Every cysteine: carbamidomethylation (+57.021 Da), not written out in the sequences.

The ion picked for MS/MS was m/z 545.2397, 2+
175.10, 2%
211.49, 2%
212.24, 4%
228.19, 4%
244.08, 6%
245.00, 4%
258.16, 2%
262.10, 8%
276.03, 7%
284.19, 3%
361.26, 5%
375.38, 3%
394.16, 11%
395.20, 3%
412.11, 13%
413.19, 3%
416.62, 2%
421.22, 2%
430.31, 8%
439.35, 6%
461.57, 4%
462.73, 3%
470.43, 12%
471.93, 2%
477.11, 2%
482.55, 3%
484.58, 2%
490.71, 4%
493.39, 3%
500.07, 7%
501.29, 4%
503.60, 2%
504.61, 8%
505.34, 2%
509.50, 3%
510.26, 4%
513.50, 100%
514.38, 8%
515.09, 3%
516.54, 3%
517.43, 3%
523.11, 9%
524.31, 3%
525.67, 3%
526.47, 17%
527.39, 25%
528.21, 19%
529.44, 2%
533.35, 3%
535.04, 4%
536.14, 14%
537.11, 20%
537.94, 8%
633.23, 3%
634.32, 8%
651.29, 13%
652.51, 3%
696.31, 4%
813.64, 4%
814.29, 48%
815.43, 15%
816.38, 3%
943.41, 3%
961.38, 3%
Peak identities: 394.16: y(3) +CSK | 523.11: y(4) +E | 651.29: y(5) +Q | 814.29: y(6) +Y | 276.03: b(2) +M(+15.99)K | 439.35: b(3) +Y | 696.31: b(5) +QE | 943.41: b(7) +CS | 633.23: y(5)-H2O | 634.32: y(5)-NH3 | 258.16: b(2)-H2O | 421.22: b(3)-H2O | 536.14: precursor-H2O++ | 537.11: precursor-NH3++ | 395.20: y(3) 13C | 524.31: y(4) 13C | 815.43: y(6) 13C
Best candidate: M(+15.99)KYQECSK
P(correct): 0.99
Modifications: oxidation on M1; Molecular formula: C44H72N12O16S2; Calculated mass: 1088.4631 Da; Precursor error: +1.6 ppm; Intensity explained: 33%; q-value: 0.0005; Source protein: Serine/threonine-protein phosphatase 5 (Ppp5c, Q60676); Protein positions: 134-141; Precursor neutral mass: 1088.465 Da; Order taken from the database: M1-K2, C6-S7

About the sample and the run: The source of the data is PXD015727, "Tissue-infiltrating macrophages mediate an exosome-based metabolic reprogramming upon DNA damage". Taxon: Mus musculus. Conditions of this sample: run type: fraction series; material: bone marrow-derived macrophage conditioned medium; medium: serum-free medium; time: 24 hours culture; extract: SDS-PAGE gel slices, in-gel trypsin digest. Protein digestion was performed with trypsin. The peptides were measured on LTQ Orbitrap. Fragments were measured at unit resolution, so match them within 0.5 m/z.